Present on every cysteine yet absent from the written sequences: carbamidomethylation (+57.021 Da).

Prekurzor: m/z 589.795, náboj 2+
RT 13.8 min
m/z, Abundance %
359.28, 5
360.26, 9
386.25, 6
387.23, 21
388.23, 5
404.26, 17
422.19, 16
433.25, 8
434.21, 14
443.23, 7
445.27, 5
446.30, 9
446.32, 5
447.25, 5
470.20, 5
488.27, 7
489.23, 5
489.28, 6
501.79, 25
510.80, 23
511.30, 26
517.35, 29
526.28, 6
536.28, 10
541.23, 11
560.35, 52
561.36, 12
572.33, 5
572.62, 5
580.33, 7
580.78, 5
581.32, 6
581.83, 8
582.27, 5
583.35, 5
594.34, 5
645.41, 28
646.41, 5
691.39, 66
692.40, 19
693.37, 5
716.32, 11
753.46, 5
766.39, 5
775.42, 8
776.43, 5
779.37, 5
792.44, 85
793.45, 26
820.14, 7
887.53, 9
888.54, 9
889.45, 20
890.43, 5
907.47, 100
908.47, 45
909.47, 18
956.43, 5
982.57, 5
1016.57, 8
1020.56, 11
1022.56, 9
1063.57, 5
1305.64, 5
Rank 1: SAIDTMNSIAR 99%
PTMs: none | Theoretical neutral mass: 1177.5761 Da | Bond coverage: 6 of 10 | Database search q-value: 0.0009 | Protein: V-type proton ATPase subunit B (VMA2, P16140) | Taxon: Saccharomyces cerevisiae | Peptide ends: one end was not made by the enzyme
Peak assignments: 446.30 y4, 560.35 y5, 691.39 y6, 792.44 y7, 907.47 y8, 1020.56 y9, 510.80 y9++, 387.23 b4, 488.27 b5, 775.42 y7-NH3, 889.45 y8-H2O, 501.79 y9-H2O++, 470.20 b5-H2O, 716.32 b7-NH3, 580.78 precursor-H2O++, 388.23 b4 isotope, 561.36 y5 isotope, 692.40 y6 isotope, 776.43 y7-NH3 isotope, 793.45 y7 isotope, 908.47 y8 isotope

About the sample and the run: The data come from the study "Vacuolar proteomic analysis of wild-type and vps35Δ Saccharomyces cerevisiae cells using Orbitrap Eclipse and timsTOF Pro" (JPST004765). Species: Saccharomyces cerevisiae. Sample details: strain: BY4741; material: isolated vacuoles; genotype: vps35 deletion; time: stationary phase. Proteolysis: trypsin. Expect fragment mass errors of up to 0.5 m/z.